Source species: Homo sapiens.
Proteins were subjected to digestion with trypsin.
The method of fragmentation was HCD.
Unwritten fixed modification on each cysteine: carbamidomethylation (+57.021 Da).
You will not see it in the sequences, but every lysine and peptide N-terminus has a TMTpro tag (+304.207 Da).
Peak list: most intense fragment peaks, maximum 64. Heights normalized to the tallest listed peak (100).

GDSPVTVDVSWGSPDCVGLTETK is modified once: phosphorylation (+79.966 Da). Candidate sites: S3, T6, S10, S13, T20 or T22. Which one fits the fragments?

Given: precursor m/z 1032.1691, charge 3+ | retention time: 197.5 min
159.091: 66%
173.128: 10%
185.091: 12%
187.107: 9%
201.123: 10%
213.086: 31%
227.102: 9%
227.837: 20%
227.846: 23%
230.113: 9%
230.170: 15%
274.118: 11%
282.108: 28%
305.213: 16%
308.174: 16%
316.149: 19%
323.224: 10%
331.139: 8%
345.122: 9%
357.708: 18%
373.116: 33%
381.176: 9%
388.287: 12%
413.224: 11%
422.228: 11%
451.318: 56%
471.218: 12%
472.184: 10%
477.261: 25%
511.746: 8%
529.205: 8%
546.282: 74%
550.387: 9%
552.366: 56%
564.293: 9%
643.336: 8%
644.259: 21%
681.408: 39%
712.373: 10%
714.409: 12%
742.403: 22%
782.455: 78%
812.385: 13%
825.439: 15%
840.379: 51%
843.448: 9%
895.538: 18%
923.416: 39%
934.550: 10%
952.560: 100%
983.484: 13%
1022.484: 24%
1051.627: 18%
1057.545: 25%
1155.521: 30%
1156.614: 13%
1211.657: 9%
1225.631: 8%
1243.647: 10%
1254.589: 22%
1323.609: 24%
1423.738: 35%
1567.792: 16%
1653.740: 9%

A modification at S3 accounts for b3 at 644.259 and b5 at 840.379, whereas one at T6 does not. Putting the modification on S3 matches b5 at 840.379, b8 at 1155.521 and b9 at 1254.589; putting it on S10 does not. Judged by b5 at 840.379, b8 at 1155.521 and b9 at 1254.589, the fit is to S3 and not to S13. The modification lies on S3, hence GDS[Phospho]PVTVDVSWGSPDCVGLTETK.

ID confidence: very high
Marked peaks:
952.56  y6
782.46  y4
546.28  b3-98
159.09  Imm-W
552.37  y2
451.32  y1
840.38  b5
923.42  b6-18
681.41  y3
1423.74  y10
373.12  PDC internal
213.09  PD internal
1155.52  b8
477.26  b2
1057.55  b8-98
1323.61  b10-18
1022.48  b7-18
742.40  b5-98
1254.59  b9
644.26  b3
316.15  TVD internal
1051.63  y7
895.54  y5
305.21  tag ion
1567.79  y12
1156.61  b9-98
812.39  a5
185.09  SP internal
274.12  SW internal
472.18  PDCV internal
173.13  VT-28 internal
201.12  VT internal
934.55  y6-18
1243.65  b10-98
712.37  y10^2
187.11  VS internal
843.45  b6-98
1653.74  b13-18
1211.66  y8
529.21  PDCVG internal
643.34  b4-98
331.14  SWG internal